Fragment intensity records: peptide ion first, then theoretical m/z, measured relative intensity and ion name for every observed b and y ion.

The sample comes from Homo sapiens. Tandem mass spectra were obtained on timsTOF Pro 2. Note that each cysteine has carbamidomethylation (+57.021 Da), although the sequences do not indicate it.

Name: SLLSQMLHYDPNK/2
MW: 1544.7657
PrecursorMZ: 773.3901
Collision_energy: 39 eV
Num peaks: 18
201.123 12 b2
261.156 31 y2
314.207 32 b3
358.208 100 y3
401.239 28 b4
473.235 28 y4
529.298 6 b5
636.299 20 y5
660.339 24 b6
773.358 13 y6
773.423 6 b7
886.442 23 y7
910.482 23 b8
1017.482 13 y8
1145.541 20 y9
1188.572 31 b10
1232.573 6 y10
1345.657 13 y11

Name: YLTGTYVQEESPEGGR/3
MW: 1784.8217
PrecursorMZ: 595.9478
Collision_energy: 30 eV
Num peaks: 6
277.155 77 b2
418.204 34 y4
676.310 64 y12++
755.344 90 y14++
811.886 66 y15++
860.374 100 y8

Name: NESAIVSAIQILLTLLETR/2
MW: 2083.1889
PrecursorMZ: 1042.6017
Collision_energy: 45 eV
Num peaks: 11
402.162 29 b4
515.246 85 b5
518.293 73 y4
614.314 71 b6
631.377 100 y5
701.346 73 b7
732.425 47 y6
772.384 45 b8
845.509 44 y7
958.593 42 y8
1071.677 49 y9